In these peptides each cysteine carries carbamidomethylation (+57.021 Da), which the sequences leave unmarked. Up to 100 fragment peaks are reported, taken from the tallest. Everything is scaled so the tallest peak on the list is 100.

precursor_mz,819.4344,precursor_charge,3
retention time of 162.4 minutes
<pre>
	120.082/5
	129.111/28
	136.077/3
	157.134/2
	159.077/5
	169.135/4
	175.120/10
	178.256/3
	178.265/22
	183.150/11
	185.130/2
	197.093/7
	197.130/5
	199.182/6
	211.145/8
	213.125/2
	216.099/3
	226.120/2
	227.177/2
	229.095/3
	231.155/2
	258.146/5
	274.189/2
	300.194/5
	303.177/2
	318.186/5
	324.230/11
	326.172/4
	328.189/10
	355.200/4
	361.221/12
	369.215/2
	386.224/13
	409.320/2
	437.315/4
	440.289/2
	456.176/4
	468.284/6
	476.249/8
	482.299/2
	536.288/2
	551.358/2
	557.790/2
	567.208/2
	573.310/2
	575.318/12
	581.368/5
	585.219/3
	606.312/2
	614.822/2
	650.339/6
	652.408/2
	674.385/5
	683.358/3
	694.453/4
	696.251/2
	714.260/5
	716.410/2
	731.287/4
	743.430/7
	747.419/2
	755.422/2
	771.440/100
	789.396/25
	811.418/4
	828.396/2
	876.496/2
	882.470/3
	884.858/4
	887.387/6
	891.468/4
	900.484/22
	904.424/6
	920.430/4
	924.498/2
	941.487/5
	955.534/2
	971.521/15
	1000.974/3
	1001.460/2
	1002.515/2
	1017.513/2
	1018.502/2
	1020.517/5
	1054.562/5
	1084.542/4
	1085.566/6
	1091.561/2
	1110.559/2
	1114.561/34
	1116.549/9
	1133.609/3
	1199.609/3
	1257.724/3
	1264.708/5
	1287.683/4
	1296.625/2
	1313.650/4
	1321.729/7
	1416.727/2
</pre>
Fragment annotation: 175.120: y1 +R, 274.189: y2 +V, 361.221: y3 +S, 476.249: y4 +D, 575.318: y5 +V, 674.385: y6 +V, 771.440: y7 +P, 386.224: y7²⁺, 900.484: y8 +E, 971.521: y9 +A, 1085.566: y10 +N, 1199.609: y11 +N, 1313.650: y12 +N, 159.077: b2 +TG, 258.146: b3 +V, 355.200: b4 +P, 468.284: b5 +I, 581.368: b6 +L, 694.453: b7 +L, 882.470: y8-H2O, 1296.625: y12-NH3, 1091.561: y20-NH3²⁺, 440.289: a5, 324.230: int. PIL, 326.172: int. EPV, 437.315: int. PILL, 551.358: int. PILLN, 652.408: int. PILLNT, 120.082: immonium F
Call: TGVPILLNTSFNNNAEPVVDSVR
Confidence: 99%
Chemical formula: C107H174N30O36
Error: +4.3 ppm
Matched intensity: 44%
Backbone bonds with an ion: 18 of 22
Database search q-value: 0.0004
Protein: Carbamoyltransferase protein (RHE_PD00268, Q8KIP0)
Protein positions: 516-538
Organism: Rhizobium etli
Observed mass: 2455.281 Da

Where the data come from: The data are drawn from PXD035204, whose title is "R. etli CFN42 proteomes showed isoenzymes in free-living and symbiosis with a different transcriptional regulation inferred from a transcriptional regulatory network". Organism: Rhizobium etli CFN 42. Recorded for this sample: strain: CFN42; material: bacteroids from root nodules; setting: symbiosis with Phaseolus vulgaris; time: 18 days post-inoculation. The sample was digested using trypsin. Instrument: LTQ (fragmentation by HCD).